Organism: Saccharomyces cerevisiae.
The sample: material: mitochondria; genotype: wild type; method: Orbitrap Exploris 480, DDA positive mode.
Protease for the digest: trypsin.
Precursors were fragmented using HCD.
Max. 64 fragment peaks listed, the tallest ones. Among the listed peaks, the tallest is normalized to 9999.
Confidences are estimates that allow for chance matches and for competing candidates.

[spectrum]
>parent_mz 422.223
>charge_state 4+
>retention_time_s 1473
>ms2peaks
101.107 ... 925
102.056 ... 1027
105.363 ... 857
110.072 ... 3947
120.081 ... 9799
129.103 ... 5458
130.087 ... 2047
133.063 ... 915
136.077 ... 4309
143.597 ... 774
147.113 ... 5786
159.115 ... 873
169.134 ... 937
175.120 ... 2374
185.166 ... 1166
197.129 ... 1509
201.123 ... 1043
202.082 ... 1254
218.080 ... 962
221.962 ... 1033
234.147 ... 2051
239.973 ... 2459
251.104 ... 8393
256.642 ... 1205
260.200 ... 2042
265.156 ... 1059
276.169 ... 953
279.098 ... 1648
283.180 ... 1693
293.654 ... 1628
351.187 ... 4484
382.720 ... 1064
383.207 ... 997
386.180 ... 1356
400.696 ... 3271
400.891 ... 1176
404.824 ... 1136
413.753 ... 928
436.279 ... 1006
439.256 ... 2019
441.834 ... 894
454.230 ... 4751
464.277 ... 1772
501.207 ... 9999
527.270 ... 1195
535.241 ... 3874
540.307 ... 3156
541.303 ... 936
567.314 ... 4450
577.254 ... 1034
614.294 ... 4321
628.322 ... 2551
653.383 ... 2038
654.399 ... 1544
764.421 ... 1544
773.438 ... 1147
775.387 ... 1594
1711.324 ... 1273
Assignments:
m/z 110.07: imm(H)
m/z 120.08: imm(F)
m/z 175.12: y1
m/z 276.17: y2
m/z 351.19: b3
m/z 382.72: b7²⁺
m/z 436.28: a4
m/z 464.28: b4
m/z 527.27: y4
m/z 628.32: y5
m/z 764.42: b7
m/z 775.39: y6
Leading candidate: RGHLVSNFFTNHTR
Reliability: secure
Mods: none | Formula: C74H112N26O20 | Matched intensity: 24% | Backbone bonds with an ion: 8 of 13 | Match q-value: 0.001 | Protein match: Mitochondrial escape protein 2 (YME2, P32843) | Residues: 274-287 | Protein's organism: Saccharomyces cerevisiae | Neutral mass: 1684.863 Da